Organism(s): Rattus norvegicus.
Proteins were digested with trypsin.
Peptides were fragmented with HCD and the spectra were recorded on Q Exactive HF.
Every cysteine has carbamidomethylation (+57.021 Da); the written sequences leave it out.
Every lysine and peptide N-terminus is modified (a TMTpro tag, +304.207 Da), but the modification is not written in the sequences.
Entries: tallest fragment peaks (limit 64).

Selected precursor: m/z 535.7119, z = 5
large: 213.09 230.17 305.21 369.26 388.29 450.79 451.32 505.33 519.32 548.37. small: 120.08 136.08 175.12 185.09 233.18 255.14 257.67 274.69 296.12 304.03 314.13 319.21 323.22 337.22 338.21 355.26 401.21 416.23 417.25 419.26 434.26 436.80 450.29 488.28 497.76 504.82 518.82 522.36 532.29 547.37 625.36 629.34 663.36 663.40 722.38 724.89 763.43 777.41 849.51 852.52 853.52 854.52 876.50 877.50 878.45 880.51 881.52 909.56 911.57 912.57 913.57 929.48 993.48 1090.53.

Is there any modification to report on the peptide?
None.

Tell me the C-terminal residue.
K (lysine).

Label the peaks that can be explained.
451.32 -> y1+, 548.37 -> y2+, 274.69 -> y2++, 663.40 -> y3+, 369.26 -> b1++, 450.79 -> b2++, 519.32 -> b3++, 625.36 -> b5++, 417.25 -> b5+++, 296.12 -> int PDT-H2O, 314.13 -> int PDT, 663.36 -> int KDD, 763.43 -> int DTNK, 777.41 -> int NKDD, 136.08 -> Imm-Y, 305.21 -> tag ion

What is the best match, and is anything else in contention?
{"KYHPDTNKDDPK": "99%"}

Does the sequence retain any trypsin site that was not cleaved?
The missed-cleavage count is 2, with no cut after K1 and K8.

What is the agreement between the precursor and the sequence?
The calculated m/z is 535.7119, so the error is 0.0 ppm.